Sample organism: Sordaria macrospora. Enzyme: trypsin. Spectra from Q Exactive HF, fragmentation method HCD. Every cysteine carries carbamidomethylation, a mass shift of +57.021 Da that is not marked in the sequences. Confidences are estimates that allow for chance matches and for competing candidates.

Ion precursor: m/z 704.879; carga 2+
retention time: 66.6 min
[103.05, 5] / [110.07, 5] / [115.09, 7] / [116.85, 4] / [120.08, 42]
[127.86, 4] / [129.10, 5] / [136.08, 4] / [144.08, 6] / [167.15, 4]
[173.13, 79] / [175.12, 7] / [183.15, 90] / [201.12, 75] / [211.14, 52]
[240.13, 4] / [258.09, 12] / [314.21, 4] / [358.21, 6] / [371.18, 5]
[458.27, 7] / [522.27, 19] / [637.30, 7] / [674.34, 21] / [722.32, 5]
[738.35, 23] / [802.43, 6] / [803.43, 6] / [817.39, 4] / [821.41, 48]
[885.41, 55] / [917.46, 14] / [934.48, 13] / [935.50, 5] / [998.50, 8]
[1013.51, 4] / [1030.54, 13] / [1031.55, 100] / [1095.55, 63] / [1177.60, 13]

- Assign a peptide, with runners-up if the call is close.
  SLIPLFTDSIM(ox)R - firm

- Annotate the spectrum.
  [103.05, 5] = ? / [110.07, 5] = ? / [115.09, 7] = ? / [116.85, 4] = ? / [120.08, 42] = imm F
[127.86, 4] = ? / [129.10, 5] = ? / [136.08, 4] = ? / [144.08, 6] = ? / [167.15, 4] = ?
[173.13, 79] = a2 / [175.12, 7] = y1 / [183.15, 90] = internal-IP-CO / [201.12, 75] = b2 / [211.14, 52] = internal-IP
[240.13, 4] = ? / [258.09, 12] = ? / [314.21, 4] = b3 / [358.21, 6] = internal-PLF / [371.18, 5] = ?
[458.27, 7] = y4-CH4SO / [522.27, 19] = y4 / [637.30, 7] = y5 / [674.34, 21] = y6-CH4SO / [722.32, 5] = ?
[738.35, 23] = y6 / [802.43, 6] = ? / [803.43, 6] = ? / [817.39, 4] = ? / [821.41, 48] = y7-CH4SO
[885.41, 55] = y7 / [917.46, 14] = ? / [934.48, 13] = ? / [935.50, 5] = ? / [998.50, 8] = y8
[1013.51, 4] = ? / [1030.54, 13] = ? / [1031.55, 100] = y9-CH4SO / [1095.55, 63] = y9 / [1177.60, 13] = ?

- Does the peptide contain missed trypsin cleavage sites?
  No, none.

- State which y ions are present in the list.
  y1, y4, y5, y6, y7, y8 and y9.

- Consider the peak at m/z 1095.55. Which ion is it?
  The peak at m/z 1095.55 is y9: the last 9 residues (PLFTDSIMR), charge 1+.

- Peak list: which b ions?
  b2 and b3.